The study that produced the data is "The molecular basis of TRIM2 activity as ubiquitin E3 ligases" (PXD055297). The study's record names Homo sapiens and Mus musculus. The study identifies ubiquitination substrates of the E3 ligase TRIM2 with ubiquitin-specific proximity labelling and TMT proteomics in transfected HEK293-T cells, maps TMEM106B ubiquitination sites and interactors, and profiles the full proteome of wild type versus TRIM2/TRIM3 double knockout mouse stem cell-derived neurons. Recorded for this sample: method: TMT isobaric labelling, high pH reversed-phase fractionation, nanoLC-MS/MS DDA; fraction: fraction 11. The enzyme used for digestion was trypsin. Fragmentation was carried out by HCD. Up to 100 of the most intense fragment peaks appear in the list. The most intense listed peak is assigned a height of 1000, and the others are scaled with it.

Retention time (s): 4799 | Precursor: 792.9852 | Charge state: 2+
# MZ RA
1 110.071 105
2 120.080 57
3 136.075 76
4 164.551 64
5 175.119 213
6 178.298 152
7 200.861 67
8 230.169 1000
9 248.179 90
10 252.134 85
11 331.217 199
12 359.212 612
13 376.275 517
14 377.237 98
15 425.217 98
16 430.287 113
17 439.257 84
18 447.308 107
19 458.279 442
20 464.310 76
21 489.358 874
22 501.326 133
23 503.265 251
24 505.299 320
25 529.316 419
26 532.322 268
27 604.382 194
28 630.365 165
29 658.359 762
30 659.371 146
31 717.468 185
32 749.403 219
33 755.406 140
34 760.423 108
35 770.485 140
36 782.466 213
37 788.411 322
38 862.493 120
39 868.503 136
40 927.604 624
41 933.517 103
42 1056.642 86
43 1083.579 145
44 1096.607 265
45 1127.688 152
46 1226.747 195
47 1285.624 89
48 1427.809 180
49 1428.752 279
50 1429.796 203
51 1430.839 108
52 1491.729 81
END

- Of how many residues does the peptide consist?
  The peptide has 10 residues.

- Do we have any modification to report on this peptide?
  Yes. To report: a TMT 6/10/11-plex tag on the N-terminus and a TMT 6/10/11-plex tag on K10.

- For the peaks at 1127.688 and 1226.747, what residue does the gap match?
  Difference 99.059, in line with valine (V) (residue mass 99.068).

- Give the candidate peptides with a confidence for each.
  - [+229.1629]-EVAEPLLDLK[+229.1629]: 99%

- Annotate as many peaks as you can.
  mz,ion
230.169,intact tag
489.358,y2
658.359,b4
927.604,y6
359.212,b1
376.275,y1
458.279,b2
529.316,b3
1096.607,b8
331.217,a1
1226.747,y9
604.382,y3
717.468,y4
630.365,a4
1127.688,y8
755.406,b5
868.503,b6
501.326,a3
430.287,a2
1056.642,y7
439.257,int PLLD
464.310,y6^2+

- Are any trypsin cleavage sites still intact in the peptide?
  None present.

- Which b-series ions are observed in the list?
  b1, b2, b3, b4, b5, b6 and b8.